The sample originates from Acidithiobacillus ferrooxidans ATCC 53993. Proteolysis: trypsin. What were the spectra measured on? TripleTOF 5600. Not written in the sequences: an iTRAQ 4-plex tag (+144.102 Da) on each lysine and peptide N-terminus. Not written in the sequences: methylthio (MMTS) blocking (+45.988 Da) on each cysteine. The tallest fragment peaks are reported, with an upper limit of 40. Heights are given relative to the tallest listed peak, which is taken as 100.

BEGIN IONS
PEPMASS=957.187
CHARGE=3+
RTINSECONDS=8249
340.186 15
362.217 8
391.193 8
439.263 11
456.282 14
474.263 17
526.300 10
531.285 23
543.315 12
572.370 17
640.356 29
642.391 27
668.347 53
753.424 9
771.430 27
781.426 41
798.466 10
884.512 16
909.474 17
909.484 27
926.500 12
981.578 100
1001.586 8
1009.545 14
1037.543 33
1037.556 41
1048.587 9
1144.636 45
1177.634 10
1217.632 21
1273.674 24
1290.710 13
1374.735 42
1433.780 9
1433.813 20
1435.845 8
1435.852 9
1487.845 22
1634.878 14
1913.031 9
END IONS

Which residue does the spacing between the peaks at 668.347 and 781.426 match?
The residue matching the gap of 113.079 is leucine or isoleucine (L/I), residue mass 113.084.

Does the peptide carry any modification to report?
Modifications to report: none.

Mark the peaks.
m/z 340.19: PLE internal
m/z 439.26: y4-17
m/z 474.26: b3
m/z 526.30: y5-17
m/z 531.29: b4
m/z 543.32: y5
m/z 642.39: y6
m/z 668.35: b5
m/z 753.42: y7-18
m/z 771.43: y7
m/z 781.43: b6
m/z 884.51: y8
m/z 909.48: b7
m/z 981.58: y9
m/z 1009.55: a8
m/z 1037.56: b8
m/z 1144.64: y10
m/z 1217.63: b10-18
m/z 1273.67: y11
m/z 1374.74: y12
m/z 1634.88: y14

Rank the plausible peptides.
{"TVEGHLQQPTFITEYPLEVSPLAR": "99%"}

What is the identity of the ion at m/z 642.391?
m/z 642.391 corresponds to y6, i.e. the last 6 residues (VSPLAR), charge 1+.

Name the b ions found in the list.
b3, b4, b5, b6, b7 and b8.

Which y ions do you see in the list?
y5, y6, y7, y8, y9, y10, y11, y12 and y14.

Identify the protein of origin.
Lysine--tRNA ligase (lysS, A0A2W1K6D1), residues 369 to 392.